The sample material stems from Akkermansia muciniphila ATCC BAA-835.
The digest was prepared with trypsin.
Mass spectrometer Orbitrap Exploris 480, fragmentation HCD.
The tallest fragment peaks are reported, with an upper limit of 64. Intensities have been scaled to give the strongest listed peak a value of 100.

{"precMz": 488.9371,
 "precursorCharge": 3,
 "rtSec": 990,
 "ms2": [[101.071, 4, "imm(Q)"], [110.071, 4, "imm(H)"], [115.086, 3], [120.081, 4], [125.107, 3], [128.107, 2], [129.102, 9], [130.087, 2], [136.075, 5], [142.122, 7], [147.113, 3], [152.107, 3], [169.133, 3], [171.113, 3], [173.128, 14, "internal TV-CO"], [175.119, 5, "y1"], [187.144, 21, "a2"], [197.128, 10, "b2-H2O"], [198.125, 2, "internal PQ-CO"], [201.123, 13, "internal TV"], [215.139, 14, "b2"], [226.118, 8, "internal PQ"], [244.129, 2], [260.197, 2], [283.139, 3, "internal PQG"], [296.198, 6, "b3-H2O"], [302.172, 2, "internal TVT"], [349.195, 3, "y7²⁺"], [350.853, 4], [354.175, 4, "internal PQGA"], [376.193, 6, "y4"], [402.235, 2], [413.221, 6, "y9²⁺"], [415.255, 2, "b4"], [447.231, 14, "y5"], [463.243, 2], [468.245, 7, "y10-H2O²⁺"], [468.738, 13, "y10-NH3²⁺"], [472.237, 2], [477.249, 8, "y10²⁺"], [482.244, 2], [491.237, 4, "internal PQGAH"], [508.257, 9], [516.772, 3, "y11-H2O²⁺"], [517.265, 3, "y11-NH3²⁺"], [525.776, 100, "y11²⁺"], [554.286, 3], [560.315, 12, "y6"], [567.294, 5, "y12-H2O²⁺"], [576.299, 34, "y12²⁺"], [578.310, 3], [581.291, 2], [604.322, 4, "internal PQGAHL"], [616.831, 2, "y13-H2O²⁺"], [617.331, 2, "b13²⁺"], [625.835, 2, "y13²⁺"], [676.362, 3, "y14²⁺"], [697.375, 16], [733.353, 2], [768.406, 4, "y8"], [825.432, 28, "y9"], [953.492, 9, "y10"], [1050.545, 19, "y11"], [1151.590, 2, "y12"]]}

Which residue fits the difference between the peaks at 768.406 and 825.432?
The peaks are 57.026 apart, matching glycine (G) with residue mass 57.021.

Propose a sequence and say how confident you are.
LTVTPQGAHLASGGR - 99%